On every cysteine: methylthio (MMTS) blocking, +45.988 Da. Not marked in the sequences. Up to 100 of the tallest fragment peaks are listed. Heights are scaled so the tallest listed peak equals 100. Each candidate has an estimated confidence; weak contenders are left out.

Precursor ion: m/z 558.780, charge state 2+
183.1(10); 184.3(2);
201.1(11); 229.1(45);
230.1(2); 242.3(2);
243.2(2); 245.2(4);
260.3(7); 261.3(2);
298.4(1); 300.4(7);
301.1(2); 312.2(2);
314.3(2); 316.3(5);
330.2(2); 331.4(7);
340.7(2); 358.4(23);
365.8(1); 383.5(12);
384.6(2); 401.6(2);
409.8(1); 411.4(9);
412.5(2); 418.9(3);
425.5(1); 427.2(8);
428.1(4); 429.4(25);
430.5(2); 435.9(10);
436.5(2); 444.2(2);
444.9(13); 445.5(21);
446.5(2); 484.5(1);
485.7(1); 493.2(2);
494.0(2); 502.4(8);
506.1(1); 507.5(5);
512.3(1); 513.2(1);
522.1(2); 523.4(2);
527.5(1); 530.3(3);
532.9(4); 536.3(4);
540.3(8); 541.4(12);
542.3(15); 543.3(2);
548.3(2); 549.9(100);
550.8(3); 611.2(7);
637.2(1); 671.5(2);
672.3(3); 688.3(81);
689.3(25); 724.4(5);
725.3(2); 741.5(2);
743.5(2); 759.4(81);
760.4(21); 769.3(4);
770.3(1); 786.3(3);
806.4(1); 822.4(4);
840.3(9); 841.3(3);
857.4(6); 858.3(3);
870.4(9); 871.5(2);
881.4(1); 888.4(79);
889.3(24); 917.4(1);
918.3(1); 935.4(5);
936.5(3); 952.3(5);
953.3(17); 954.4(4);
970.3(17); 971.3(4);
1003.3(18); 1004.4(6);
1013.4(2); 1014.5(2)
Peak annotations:
y2 +LK 260.3
y4 +NA 445.5
y6 +EN 688.3
y7 +A 759.4
y8 +E 888.4
y8++ 444.9
y9 +D 1003.3
b2 +LD 229.1
b4 +EA 429.4
b6 +EN 672.3
b7 +N 786.3
b8 +A 857.4
b9 +L 970.3
y4-H2O 427.2
y5-NH3 542.3
y8-H2O 870.4
y8-H2O++ 435.9
b5-H2O 540.3
b7-NH3 769.3
b8-NH3 840.3
b9-NH3 953.3
a2 201.1
a3 330.2
a5 530.3
precursor-H2O++ 549.9
b4 isotope 430.5
y4 isotope 446.5
y5-NH3 isotope 543.3
y6 isotope 689.3
y7 isotope 760.4
b7-NH3 isotope 770.3
b8-NH3 isotope 841.3
b8 isotope 858.3
y8 isotope 889.3
b9-NH3 isotope 954.4
b9 isotope 971.3
y9 isotope 1004.4
Best match: LDEAENNALK (confidence 99%)
Monoisotopic mass: 1115.5459 Da | Matched intensity: 76% | Backbone bonds with an ion: 8 of 9 | Protein's organism: Bemisia tabaci

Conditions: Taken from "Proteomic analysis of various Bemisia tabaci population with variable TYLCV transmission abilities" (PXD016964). The sample is from Bemisia tabaci. Sample details: material: whole adult insects; medium: cotton seedlings. The enzyme used for digestion was trypsin. Data acquired on LTQ Orbitrap Velos. Fragments were measured at unit resolution, so match them within 0.5 m/z.